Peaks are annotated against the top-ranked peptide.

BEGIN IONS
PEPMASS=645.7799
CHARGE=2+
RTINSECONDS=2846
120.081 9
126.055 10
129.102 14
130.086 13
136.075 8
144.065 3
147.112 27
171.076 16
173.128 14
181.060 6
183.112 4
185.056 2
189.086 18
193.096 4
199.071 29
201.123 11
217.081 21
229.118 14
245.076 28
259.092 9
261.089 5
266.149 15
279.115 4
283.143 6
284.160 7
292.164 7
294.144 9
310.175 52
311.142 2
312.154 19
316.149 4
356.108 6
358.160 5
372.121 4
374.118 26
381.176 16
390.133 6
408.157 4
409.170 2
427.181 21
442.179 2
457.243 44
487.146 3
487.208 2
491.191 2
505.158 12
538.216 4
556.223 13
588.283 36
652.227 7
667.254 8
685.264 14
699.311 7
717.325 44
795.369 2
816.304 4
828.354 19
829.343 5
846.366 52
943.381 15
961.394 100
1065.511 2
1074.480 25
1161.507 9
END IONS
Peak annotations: 147.112 (y1 +K) | 310.175 (y2 +Y) | 457.243 (y3 +F) | 588.283 (y4 +M) | 717.325 (y5 +E) | 846.366 (y6 +E) | 961.394 (y7 +D) | 1074.480 (y8 +L) | 1161.507 (y9 +S) | 217.081 (b2 +ES) | 129.102 (y1-H2O) | 130.086 (y1-NH3) | 292.164 (y2-H2O) | 699.311 (y5-H2O) | 828.354 (y6-H2O) | 829.343 (y6-NH3) | 943.381 (y7-H2O) | 199.071 (b2-H2O) | 312.154 (b3-H2O) | 427.181 (b4-H2O) | 556.223 (b5-H2O) | 685.264 (b6-H2O) | 816.304 (b7-H2O) | 189.086 (a2) | 173.128 (internal SL-CO) | 183.112 (internal SL-H2O) | 201.123 (internal SL) | 229.118 (internal LD) | 245.076 (internal DE) | 259.092 (internal EE) | 261.089 (internal EM) | 279.115 (internal MF) | 316.149 (internal SLD) | 356.108 (internal DEE-H2O) | 358.160 (internal LDE) | 372.121 (internal EEM-H2O) | 374.118 (internal DEE) | 390.133 (internal EEM) | 408.157 (internal EMF) | 442.179 (internal MFY) | 505.158 (internal DEEM) | 120.081 (immonium F) | 136.075 (immonium Y)
Top candidate: ESLDEEMFYK - 99%
Modifications: none
Formula: C57H83N11O21S
Precursor mass error: -2.6 ppm
Share of listed intensity explained: 86%
Protein: Fermitin family homolog 2 (FERMT2, Q96AC1)
Protein positions: 665-674
Protein's organism: Homo sapiens
Order not fixed by the main ion series: none

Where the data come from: Organism(s): Homo sapiens. Acquired with HCD fragmentation.